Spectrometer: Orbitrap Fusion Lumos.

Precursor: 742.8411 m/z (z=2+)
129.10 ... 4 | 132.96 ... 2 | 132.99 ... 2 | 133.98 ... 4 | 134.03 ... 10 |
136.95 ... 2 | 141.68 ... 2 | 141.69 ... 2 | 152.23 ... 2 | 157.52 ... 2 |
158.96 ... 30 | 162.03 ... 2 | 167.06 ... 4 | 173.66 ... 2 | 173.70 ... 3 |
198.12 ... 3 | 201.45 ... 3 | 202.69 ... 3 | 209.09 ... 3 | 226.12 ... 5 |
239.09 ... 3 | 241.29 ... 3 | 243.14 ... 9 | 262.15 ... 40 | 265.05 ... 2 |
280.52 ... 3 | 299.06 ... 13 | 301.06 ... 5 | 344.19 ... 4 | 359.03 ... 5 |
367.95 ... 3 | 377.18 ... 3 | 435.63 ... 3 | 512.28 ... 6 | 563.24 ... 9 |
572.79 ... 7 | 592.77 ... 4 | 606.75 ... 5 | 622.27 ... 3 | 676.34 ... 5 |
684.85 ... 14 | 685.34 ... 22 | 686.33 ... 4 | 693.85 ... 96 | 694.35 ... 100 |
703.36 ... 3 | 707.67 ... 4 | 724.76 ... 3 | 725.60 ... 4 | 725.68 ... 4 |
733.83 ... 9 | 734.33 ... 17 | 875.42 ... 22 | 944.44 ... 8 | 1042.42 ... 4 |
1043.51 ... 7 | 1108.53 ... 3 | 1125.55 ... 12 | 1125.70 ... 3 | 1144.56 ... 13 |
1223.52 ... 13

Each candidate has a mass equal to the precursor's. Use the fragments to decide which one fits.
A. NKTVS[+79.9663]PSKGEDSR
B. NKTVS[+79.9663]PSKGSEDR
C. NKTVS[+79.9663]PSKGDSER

Candidate A, NKTVS[+79.9663]PSKGEDSR. b and y ions matched to peaks: 8 for A, 5 for B and 5 for C.

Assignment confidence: confident
Peak assignments: y2 +SR = 262.15, y3 +D = 377.18, y5 +GE = 563.24, y8 +PSK = 875.42, y9 +S[+79.9663] = 1042.42, b2 +NK = 243.14, b3 +T = 344.19, b11 = 1223.52, y9-H3PO4 = 944.44, y10-H3PO4 = 1043.51, y11-H3PO4 = 1144.56, y11-H3PO4^2 = 572.79, b2-NH3 = 226.12, b5-H3PO4 = 512.28, b11-H3PO4 = 1125.55, parent-H3PO4^2 = 693.85, parent-H2O^2 = 733.83, parent-NH3^2 = 734.33, parent-H3PO4^2 M+1 = 694.35